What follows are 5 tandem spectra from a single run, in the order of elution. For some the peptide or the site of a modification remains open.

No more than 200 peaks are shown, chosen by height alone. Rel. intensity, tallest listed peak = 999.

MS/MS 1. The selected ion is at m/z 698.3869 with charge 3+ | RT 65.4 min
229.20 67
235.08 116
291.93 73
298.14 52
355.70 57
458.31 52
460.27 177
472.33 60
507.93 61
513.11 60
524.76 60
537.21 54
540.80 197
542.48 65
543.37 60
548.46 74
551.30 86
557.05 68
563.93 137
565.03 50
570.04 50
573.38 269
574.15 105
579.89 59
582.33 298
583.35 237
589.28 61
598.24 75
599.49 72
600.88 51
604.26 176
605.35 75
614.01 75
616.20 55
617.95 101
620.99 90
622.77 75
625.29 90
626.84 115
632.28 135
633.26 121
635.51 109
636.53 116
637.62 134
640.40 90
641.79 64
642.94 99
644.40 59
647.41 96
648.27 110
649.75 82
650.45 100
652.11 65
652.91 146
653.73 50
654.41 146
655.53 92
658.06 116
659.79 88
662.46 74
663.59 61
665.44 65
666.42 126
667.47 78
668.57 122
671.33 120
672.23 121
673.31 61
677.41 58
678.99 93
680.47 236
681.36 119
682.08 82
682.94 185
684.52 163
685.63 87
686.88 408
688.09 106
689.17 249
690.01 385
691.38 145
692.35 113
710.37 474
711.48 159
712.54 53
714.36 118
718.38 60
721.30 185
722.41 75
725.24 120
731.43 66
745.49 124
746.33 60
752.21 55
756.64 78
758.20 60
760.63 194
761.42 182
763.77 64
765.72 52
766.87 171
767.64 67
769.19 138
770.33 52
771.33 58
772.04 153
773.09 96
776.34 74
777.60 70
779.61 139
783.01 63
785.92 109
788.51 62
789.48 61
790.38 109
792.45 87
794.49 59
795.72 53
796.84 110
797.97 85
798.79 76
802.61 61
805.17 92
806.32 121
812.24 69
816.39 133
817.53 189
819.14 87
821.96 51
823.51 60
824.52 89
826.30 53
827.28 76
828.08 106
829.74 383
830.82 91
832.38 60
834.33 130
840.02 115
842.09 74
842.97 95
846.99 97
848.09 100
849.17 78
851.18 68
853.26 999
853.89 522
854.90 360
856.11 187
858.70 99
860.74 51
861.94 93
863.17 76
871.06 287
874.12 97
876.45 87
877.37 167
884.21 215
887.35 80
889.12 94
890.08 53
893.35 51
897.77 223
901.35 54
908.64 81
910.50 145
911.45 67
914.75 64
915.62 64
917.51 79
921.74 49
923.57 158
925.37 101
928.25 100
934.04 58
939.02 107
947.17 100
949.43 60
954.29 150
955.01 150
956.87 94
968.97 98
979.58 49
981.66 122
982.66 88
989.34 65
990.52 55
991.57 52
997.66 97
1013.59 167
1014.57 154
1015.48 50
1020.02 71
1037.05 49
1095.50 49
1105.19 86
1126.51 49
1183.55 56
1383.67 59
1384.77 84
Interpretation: VSLAADRGGADVASIHLLTAR 0.99
Molecular formula: C89H153N29O29
Backbone bonds with an ion: 14 of 20
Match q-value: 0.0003
Source protein: Thyroglobulin (TG, P01266)
Order not shown by the fragments: A5-D6, R7-G9, A10-D11, T19-R21
Fragment assignments:
y6	710.37
y5	573.38
y18^2+	897.77
y10^2+	540.80
b17^2+ or y16-H2O^2+	817.53
y4	460.27
b11	1013.59
y6 isotope	711.48
y19^2+	954.29
y8	910.50
y15^2+	769.19
y9	981.66
y20^2+	997.66
b18^2+	874.12
y17^2+	861.94
y9 isotope	982.66
b9	827.28
y8 isotope	911.45
y7	823.51
b15	1383.67
b13	1183.55

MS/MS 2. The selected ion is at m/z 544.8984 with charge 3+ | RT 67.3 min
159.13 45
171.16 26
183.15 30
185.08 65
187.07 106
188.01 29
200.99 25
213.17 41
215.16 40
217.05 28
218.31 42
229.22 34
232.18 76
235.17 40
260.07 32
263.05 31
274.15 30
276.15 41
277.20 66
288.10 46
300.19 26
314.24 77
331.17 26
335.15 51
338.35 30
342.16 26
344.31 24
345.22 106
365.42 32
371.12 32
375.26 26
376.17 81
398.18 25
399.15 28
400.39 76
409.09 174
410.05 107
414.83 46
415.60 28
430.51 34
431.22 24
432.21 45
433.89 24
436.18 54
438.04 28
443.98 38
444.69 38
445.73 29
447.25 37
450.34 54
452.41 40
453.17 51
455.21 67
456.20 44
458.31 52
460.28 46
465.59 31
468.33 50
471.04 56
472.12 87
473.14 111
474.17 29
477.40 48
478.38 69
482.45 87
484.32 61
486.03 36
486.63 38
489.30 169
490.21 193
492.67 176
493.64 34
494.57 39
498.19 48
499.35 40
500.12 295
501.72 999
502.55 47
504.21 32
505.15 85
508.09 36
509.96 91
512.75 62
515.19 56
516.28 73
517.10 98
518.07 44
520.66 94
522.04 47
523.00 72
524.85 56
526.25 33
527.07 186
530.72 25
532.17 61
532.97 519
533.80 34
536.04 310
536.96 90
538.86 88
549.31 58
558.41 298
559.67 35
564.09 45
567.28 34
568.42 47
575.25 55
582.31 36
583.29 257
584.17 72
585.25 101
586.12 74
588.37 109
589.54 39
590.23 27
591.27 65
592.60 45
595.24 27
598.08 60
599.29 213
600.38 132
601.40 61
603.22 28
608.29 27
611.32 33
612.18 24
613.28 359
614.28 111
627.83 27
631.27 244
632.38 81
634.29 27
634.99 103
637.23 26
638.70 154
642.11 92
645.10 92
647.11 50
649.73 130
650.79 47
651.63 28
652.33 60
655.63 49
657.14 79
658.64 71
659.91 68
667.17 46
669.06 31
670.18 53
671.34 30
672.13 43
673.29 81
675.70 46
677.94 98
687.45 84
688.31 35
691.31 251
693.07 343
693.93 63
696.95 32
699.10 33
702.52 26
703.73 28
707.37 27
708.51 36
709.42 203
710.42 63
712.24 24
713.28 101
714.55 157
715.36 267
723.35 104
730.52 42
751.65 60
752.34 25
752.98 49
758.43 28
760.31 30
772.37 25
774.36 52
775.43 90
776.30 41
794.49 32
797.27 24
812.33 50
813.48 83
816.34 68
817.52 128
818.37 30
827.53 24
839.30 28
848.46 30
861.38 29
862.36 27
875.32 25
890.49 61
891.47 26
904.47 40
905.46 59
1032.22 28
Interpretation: ESDWLGQSM(ox)FTC(cam)R 0.99
Molecular formula: C68H101N19O24S2
Backbone bonds with an ion: 8 of 12
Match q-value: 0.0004
Source protein: Immunoglobulin heavy constant mu (IGHM, P01871)
Order not shown by the fragments: E1-S2, D3-W4, S8-M9, C12-R13
Fragment assignments:
y8^2+	501.72
b5-H2O	613.28
y9^2+	558.41
b4-H2O	500.12
y4	583.29
b5	631.27
b10^2+	599.29
y6^2+ or b7^2+	409.09
b11^2+	649.73
y6	817.52
y7^2+	473.14
b5-H2O isotope	614.28
y5-NH3	713.28
b5 isotope	632.38
y4 isotope	584.17
b7	816.34
y3	436.18
y2	335.15
W immonium	159.13
y6 isotope	818.37
b2	217.05

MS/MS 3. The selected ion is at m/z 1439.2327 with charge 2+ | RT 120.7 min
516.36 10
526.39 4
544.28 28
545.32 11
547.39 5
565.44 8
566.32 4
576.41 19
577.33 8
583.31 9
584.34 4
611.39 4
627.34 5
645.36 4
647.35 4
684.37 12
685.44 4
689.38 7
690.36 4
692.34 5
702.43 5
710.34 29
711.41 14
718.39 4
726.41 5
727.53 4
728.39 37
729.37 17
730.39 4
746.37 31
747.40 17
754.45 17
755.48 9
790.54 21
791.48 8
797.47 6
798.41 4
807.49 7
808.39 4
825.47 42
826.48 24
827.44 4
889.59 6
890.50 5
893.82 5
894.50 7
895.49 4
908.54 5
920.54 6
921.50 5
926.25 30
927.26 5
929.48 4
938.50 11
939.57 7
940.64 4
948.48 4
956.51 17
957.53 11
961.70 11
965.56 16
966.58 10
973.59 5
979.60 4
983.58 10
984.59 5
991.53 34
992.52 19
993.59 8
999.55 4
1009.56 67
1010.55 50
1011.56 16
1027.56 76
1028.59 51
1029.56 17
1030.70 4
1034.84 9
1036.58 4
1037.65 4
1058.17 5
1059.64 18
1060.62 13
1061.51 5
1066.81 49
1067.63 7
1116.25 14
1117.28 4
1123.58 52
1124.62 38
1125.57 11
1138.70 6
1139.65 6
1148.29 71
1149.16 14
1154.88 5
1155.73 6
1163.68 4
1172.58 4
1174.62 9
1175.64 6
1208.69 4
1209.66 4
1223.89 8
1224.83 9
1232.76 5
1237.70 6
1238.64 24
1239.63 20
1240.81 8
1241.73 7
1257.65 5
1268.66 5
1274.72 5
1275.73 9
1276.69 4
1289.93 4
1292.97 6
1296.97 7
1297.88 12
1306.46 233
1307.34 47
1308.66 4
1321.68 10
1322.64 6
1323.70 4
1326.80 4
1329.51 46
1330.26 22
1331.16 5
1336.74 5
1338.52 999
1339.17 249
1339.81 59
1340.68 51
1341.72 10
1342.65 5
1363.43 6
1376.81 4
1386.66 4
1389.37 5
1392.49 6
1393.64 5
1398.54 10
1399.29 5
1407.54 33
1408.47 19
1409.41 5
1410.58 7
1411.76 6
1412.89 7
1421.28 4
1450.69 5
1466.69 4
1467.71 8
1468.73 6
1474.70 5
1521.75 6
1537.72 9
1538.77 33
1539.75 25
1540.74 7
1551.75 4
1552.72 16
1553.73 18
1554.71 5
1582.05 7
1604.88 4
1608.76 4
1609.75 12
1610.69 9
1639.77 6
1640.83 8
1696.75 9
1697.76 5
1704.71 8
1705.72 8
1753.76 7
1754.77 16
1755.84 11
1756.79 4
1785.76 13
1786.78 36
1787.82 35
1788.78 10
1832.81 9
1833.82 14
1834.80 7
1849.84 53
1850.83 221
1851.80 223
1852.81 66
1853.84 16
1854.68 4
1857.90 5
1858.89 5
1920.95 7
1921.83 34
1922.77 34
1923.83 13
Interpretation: TTPPSVYPLAPGSAAQTNSM(ox)VTLGC(cam)LVK with an M+1 precursor 0.90
Molecular formula: C125H206N32O41S2
Backbone bonds with an ion: 6 of 27
Order not shown by the fragments: T1-Y7, P8-A10, P11-A14, A15-Q16, T17-N18, S19-V21, T22-K28
Fragment assignments:
y12	1338.52
b10	1027.56
b10-H2O	1009.56
b14	1339.81
y18	1849.84
y10	1123.58
b10 isotope	1028.59
b14 isotope	1340.68
b10-H2O isotope	1010.55
b8-H2O	825.47
b7-H2O	728.39
b16	1538.77
b7	746.37
b16 isotope	1539.75
b8-H2O isotope	826.48
y7	790.54
b7 isotope	747.40
b7-H2O isotope	729.37
y7 isotope	791.48

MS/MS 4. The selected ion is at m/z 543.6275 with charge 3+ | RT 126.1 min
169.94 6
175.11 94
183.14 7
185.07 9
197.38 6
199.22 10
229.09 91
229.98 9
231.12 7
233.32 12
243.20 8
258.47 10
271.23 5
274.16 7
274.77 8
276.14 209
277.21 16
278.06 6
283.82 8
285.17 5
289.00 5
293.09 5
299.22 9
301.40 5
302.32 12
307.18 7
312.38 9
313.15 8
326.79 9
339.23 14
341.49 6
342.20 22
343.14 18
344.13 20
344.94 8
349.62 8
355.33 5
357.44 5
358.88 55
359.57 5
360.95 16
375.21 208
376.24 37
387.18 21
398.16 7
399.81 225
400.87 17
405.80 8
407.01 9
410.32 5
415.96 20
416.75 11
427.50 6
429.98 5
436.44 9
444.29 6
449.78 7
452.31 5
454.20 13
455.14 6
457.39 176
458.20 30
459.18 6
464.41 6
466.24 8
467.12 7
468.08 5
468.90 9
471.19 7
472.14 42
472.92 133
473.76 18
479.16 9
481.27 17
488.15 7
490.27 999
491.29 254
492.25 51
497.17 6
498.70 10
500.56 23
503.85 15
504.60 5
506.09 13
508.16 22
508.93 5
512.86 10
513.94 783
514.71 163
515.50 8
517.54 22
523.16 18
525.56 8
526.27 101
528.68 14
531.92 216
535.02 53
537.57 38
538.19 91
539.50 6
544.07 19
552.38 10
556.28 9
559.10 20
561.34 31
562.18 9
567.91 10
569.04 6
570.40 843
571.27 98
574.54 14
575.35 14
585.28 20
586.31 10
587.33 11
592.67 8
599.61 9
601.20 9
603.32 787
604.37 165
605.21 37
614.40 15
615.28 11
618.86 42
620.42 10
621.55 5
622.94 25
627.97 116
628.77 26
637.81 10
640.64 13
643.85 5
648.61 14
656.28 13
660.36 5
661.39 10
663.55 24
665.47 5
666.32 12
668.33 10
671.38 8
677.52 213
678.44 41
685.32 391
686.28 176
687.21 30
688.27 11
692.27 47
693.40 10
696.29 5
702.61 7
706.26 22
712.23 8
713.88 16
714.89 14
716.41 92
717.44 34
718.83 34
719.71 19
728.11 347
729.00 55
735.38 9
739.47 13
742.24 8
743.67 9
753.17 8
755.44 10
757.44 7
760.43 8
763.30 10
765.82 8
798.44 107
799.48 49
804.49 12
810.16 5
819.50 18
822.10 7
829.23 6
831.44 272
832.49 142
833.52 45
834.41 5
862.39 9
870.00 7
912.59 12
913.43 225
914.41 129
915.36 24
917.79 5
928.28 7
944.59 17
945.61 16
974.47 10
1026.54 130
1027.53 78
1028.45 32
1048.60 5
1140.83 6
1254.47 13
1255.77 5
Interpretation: DLEILTLNNNNISR 0.99
Molecular formula: C68H117N21O25
Backbone bonds with an ion: 6 of 13
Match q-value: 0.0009
Source protein: Slit homolog 3 protein (SLIT3, O75094)
Order not shown by the fragments: D1-L2, E3-T6, I12-S13
Fragment assignments:
y5	603.32
b9^2+	513.94
b6	685.32
b13^2+	728.11
y7	831.44
b7^2+	399.81
y3	375.21
b6 isotope	686.28
y5 isotope	604.37
y7 isotope	832.49
y8^2+	472.92
b9	1026.54
b11^2+	627.97
b7	798.44
y1	175.11
b2	229.09
b7 isotope	799.48
b11-H2O^2+	618.86
y3 isotope	376.24
b13-H2O^2+	718.83

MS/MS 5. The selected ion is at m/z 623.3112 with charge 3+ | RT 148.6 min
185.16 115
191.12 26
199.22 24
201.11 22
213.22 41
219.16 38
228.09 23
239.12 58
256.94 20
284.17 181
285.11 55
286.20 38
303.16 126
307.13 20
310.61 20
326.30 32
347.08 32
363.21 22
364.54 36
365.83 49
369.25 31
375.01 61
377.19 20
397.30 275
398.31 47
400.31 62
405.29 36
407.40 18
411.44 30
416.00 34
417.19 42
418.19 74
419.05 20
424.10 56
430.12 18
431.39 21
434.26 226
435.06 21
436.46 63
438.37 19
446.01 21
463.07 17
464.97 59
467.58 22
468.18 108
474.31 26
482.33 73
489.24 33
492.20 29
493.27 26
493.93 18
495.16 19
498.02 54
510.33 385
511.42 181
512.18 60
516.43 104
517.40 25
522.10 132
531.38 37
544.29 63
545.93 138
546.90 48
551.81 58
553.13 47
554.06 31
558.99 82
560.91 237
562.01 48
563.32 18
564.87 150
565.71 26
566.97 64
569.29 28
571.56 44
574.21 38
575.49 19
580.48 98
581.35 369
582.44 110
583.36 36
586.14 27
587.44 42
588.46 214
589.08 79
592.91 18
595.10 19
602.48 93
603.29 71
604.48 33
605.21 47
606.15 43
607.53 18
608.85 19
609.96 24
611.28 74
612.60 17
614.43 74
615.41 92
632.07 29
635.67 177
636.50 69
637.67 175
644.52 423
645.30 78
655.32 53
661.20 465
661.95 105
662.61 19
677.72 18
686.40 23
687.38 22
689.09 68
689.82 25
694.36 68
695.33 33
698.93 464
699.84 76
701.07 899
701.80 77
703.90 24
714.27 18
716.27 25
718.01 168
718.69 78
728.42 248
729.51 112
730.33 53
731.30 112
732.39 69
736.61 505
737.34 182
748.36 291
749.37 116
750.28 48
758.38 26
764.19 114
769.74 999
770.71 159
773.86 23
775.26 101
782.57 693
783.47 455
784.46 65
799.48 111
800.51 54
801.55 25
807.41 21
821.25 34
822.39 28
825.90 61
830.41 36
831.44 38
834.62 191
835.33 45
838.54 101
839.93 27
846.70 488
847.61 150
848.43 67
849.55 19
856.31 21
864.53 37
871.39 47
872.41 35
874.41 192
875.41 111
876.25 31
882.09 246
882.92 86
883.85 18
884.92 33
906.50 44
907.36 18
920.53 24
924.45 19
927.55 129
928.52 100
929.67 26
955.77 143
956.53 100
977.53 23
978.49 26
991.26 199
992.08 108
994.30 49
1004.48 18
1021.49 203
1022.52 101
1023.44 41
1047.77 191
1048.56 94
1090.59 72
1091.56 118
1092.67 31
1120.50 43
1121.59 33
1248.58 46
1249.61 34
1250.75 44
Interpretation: QM(ox)C(cam)RPASSSVLYVPTR 0.50; or SEGMRSKASSPSDIISSK with an M+1 precursor 0.25
The fragments do not clearly separate these candidates.
Fragment assignments for the leading candidate:
a5	661.20
b12^2+	698.93
y6 or b13^2+	748.36
b10^2+	560.91
y9 or b9	1021.49
y6-NH3	731.30
y8^2+ or b8^2+	468.18
b15-H2O^2+	838.54
y6-NH3 isotope	732.39
b10	1120.50
b10 isotope	1121.59

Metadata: The sample comes from Homo sapiens. Sample conditions: method: Orbitrap Fusion Lumos, trypsin digest, CID. Enzymatic digestion was performed using trypsin. Method used for fragmentation: CID. MS2 resolution: low (0.5 m/z tolerance).